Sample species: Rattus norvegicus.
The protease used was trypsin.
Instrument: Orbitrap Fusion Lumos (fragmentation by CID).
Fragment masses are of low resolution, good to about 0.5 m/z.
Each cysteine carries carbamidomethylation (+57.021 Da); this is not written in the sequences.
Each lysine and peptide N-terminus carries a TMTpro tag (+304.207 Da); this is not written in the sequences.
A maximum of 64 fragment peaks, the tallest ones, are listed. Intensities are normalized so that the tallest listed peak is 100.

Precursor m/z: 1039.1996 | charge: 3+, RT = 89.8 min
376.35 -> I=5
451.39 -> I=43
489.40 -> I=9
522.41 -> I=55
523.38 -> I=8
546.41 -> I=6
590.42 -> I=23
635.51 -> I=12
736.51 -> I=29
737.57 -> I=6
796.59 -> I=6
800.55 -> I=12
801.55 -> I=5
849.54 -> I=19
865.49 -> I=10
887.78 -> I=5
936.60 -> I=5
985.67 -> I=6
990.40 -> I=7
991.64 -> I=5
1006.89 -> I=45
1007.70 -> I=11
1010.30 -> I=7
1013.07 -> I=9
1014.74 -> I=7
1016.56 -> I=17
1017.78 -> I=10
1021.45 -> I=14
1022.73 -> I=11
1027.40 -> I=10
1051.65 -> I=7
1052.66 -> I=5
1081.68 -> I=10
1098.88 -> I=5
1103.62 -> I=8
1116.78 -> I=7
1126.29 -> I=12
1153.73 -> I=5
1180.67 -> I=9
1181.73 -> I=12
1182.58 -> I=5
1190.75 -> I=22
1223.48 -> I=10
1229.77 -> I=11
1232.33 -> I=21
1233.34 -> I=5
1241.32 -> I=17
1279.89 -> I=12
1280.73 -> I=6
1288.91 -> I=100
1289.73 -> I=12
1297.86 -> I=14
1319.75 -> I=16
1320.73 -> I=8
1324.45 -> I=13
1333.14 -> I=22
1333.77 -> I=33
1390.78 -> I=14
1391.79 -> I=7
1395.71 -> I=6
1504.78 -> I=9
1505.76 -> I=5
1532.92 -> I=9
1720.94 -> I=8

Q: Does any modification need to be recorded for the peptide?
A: None.

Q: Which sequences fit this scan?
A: ALTPLSESSEANSESQEDAETLAK (confidence 99%)

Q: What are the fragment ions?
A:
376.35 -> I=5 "b1"
451.39 -> I=43 "y1"
489.40 -> I=9 "b2"
522.41 -> I=55 "y2"
523.38 -> I=8 "y2 13C"
546.41 -> I=6 "n/a"
590.42 -> I=23 "b3"
635.51 -> I=12 "y3"
736.51 -> I=29 "y4"
737.57 -> I=6 "y4 13C"
796.59 -> I=6 "b13++"
800.55 -> I=12 "b5"
801.55 -> I=5 "b5 13C"
849.54 -> I=19 "n/a"
865.49 -> I=10 "y5"
887.78 -> I=5 "b6"
936.60 -> I=5 "y6"
985.67 -> I=6 "n/a"
990.40 -> I=7 "n/a"
991.64 -> I=5 "n/a"
1006.89 -> I=45 "y16++"
1007.70 -> I=11 "n/a"
1010.30 -> I=7 "n/a"
1013.07 -> I=9 "n/a"
1014.74 -> I=7 "n/a"
1016.56 -> I=17 "b7"
1017.78 -> I=10 "n/a"
1021.45 -> I=14 "n/a"
1022.73 -> I=11 "n/a"
1027.40 -> I=10 "n/a"
1051.65 -> I=7 "y7"
1052.66 -> I=5 "y7 13C"
1081.68 -> I=10 "b18-H2O++"
1098.88 -> I=5 "n/a"
1103.62 -> I=8 "b8"
1116.78 -> I=7 "n/a"
1126.29 -> I=12 "b19++"
1153.73 -> I=5 "n/a"
1180.67 -> I=9 "y8"
1181.73 -> I=12 "b20-H2O++"
1182.58 -> I=5 "n/a"
1190.75 -> I=22 "b9 or b20++"
1223.48 -> I=10 "n/a"
1229.77 -> I=11 "n/a"
1232.33 -> I=21 "b21-H2O++"
1233.34 -> I=5 "n/a"
1241.32 -> I=17 "b21++"
1279.89 -> I=12 "n/a"
1280.73 -> I=6 "n/a"
1288.91 -> I=100 "b22-H2O++"
1289.73 -> I=12 "n/a"
1297.86 -> I=14 "b22++"
1319.75 -> I=16 "b10"
1320.73 -> I=8 "b10 13C"
1324.45 -> I=13 "b23-H2O++"
1333.14 -> I=22 "b23++"
1333.77 -> I=33 "n/a"
1390.78 -> I=14 "b11"
1391.79 -> I=7 "b11 13C"
1395.71 -> I=6 "y10"
1504.78 -> I=9 "b12"
1505.76 -> I=5 "b12 13C"
1532.92 -> I=9 "n/a"
1720.94 -> I=8 "b14"